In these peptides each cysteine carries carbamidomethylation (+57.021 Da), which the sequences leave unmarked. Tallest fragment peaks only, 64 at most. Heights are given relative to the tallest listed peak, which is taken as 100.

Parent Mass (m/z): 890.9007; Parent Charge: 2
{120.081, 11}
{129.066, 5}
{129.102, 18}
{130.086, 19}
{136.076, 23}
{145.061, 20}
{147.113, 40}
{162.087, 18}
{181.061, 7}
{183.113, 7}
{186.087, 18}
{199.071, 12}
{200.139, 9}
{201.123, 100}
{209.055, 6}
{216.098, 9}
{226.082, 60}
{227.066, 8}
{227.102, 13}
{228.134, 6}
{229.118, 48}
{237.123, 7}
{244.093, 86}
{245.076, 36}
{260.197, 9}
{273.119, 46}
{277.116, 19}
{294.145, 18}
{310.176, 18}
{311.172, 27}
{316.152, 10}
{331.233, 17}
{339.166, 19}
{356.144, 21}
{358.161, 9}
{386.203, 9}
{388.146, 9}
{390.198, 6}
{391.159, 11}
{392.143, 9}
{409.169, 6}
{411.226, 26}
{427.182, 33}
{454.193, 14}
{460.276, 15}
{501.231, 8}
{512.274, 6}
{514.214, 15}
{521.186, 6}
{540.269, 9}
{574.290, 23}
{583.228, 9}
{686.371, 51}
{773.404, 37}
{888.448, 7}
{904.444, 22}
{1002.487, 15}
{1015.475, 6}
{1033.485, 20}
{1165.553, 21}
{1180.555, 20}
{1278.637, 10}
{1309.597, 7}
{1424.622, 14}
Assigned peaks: imm(F) at 120.081, y(1)-H2O at 129.102, y(1)-NH3 at 130.086, y(1) at 147.113, a(2) at 216.098, b(2)-H2O at 226.082, b(2)-NH3 at 227.066, b(2) at 244.093, y(2) at 260.197, y(3) at 331.233, b(3)-H2O at 339.166, internal PEE at 356.144, internal EFD at 392.143, internal PEEA at 427.182, y(4) at 460.276, y(9)-H2O^2 at 501.231, internal EEFD at 521.186, internal PEEAI at 540.269, y(6) at 686.371, y(7) at 773.404, y(8) at 904.444, y(12) at 1424.622
Potential peptides:
#1 ENIEEFDMSPEEAIK - 99%
Modifications: none | Molecular formula: C76H117N17O30S | Matched intensity: 42% | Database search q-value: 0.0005 | Precursor neutral mass: 1779.787 Da | Order not shown by the fragments: E1-N2, E4-D7, P10-E11

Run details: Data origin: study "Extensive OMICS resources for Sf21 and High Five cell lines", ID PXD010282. The study's record names Spodoptera frugiperda and Trichoplusia ni. The digest was prepared with trypsin. Fragment peaks have been charge-reduced to 1+ wherever their charge could be determined.